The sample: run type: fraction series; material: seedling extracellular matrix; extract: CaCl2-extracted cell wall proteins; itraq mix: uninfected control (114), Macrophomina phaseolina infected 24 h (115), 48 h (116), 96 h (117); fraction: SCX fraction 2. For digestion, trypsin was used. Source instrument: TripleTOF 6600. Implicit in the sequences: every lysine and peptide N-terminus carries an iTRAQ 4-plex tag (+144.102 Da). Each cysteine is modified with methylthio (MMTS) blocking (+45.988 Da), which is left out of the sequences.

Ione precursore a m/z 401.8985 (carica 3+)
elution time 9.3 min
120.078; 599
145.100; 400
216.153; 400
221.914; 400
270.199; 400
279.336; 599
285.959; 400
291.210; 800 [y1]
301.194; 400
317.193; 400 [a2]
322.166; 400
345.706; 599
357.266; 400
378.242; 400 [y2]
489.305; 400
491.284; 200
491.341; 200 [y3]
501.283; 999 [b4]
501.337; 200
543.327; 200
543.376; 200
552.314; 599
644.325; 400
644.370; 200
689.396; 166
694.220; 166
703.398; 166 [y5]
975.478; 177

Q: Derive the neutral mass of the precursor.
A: The m/z less the proton mass (1.00728), all multiplied by 3, is 1202.674 Da.

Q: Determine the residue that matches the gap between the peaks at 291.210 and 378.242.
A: For a gap of 87.032, the match is serine (S), with residue mass 87.032.

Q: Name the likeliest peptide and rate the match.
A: AEGVPDLSK (fairly confident)

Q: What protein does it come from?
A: FAS1 domain-containing protein (COLO4_12576, A0A1R3K0I2), residues 233 to 241.